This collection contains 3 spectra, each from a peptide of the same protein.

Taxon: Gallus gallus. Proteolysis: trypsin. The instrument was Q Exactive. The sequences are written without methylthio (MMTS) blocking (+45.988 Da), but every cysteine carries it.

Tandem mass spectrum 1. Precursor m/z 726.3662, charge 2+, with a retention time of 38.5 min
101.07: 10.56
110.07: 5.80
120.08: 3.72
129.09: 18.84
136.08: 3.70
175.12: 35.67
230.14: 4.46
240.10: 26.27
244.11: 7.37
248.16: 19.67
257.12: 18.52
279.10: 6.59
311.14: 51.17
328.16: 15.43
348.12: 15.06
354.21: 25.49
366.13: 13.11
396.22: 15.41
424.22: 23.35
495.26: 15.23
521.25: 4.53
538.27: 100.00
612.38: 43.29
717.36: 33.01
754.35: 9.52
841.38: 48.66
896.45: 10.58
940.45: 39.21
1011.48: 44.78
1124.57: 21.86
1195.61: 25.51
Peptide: QQALAVSTDPEHR, 0.99
Labelled peaks: {"y1": 175.12, "y4": 538.27, "y6": 754.35, "y7": 841.38, "y8": 940.45, "y9": 1011.48, "y10": 1124.57, "y11": 1195.61, "b2": 257.12, "b3": 328.16, "y4-17": 521.25, "b2-17": 240.10, "b3-17": 311.14, "b4-17": 424.22, "b5-17": 495.26, "b9-18": 896.45, "a1": 101.07, "p-18^2": 717.36, "imm. H": 110.07}

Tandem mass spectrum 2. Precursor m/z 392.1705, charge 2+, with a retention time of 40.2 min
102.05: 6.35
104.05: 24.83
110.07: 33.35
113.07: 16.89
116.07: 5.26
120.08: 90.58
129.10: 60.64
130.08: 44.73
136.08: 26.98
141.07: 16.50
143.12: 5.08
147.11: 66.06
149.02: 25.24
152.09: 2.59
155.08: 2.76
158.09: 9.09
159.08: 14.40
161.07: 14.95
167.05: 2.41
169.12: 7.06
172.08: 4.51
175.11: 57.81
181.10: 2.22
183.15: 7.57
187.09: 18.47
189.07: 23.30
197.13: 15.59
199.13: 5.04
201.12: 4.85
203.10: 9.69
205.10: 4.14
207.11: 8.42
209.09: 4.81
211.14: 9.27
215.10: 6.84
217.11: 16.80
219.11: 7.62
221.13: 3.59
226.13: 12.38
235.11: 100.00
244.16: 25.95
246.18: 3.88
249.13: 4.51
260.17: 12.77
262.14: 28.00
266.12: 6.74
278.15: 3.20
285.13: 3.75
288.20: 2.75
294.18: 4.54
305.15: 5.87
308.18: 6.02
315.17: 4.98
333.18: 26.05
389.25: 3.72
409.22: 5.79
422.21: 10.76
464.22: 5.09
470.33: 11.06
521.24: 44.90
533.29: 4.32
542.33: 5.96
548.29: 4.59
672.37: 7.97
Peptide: DFGMADK, 0.98
Labelled peaks: {"y1": 147.11, "y2": 262.14, "y3": 333.18, "y4": 464.22, "y5": 521.24, "y3-18": 315.17, "a2": 235.11, "imm. M": 104.05, "imm. F": 120.08}

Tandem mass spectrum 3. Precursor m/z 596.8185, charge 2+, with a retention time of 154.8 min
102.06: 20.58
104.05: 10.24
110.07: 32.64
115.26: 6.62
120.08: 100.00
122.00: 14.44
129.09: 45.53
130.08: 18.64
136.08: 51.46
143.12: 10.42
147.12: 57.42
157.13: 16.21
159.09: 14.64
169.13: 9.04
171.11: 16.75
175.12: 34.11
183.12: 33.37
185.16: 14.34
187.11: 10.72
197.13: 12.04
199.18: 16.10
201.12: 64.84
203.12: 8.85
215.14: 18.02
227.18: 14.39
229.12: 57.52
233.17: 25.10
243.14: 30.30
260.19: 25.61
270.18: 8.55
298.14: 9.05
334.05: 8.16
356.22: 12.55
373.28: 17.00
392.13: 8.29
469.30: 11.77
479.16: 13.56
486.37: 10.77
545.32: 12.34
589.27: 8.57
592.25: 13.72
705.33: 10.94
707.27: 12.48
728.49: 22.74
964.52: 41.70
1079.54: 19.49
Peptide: LDSCLELLIK, 0.99
Labelled peaks: {"y2": 260.19, "y3": 373.28, "y4": 486.37, "y6": 728.49, "y8": 964.52, "y9": 1079.54, "b2": 229.12, "b6": 707.27, "y1-17": 130.08, "b3-18": 298.14, "a2": 201.12, "int(LEL)": 356.22, "int(CLE)": 392.13, "int(LELL)": 469.30, "int(SCLE)": 479.16, "imm. E": 102.06}

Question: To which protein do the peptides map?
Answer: Coatomer subunit beta' (COPB2, A0A8V1A960).

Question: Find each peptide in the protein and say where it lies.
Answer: DFGMADK (614-620), QQALAVSTDPEHR (644-656), LDSCLELLIK (750-759).

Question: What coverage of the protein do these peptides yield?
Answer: They cover 30 of 925 residues (3%).